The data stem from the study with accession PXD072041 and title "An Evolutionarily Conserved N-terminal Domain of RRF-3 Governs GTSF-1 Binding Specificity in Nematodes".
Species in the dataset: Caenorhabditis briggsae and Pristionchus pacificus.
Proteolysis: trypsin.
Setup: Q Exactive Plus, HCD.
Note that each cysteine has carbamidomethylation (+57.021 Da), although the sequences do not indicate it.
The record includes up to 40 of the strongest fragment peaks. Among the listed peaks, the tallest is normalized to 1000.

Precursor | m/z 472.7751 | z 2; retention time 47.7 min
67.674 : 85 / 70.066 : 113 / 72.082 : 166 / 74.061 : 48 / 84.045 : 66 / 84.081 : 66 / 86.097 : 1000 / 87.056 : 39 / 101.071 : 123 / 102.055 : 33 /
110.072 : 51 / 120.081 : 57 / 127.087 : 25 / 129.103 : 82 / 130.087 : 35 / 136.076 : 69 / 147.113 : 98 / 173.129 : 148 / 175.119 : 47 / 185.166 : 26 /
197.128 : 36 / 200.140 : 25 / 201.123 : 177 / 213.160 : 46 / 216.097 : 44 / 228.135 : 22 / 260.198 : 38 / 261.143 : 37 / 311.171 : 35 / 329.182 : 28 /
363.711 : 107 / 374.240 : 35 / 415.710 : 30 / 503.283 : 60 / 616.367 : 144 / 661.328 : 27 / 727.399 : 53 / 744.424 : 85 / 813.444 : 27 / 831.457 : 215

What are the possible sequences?
LSQLENLK (prob. 0.99)

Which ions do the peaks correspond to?
E-H2O immonium: 84.045
K-NH3 immonium: 84.081
L/I immonium: 86.097
N immonium: 87.056
Q immonium: 101.071
E immonium: 102.055
y1-H2O: 129.103
y1-NH3: 130.087
y1: 147.113
a2: 173.129
internal NL-CO: 200.140
b2: 201.123
internal SQ: 216.097
internal NL: 228.135
y2: 260.198
b3-H2O: 311.171
b3: 329.182
y6-H2O 2+: 363.711
y3: 374.240
y4: 503.283
y5: 616.367
y6-NH3: 727.399
y6: 744.424
y7-H2O: 813.444
y7: 831.457

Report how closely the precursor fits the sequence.
We calculate m/z 472.7742, so the error is +1.9 ppm.

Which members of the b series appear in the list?
b2 and b3.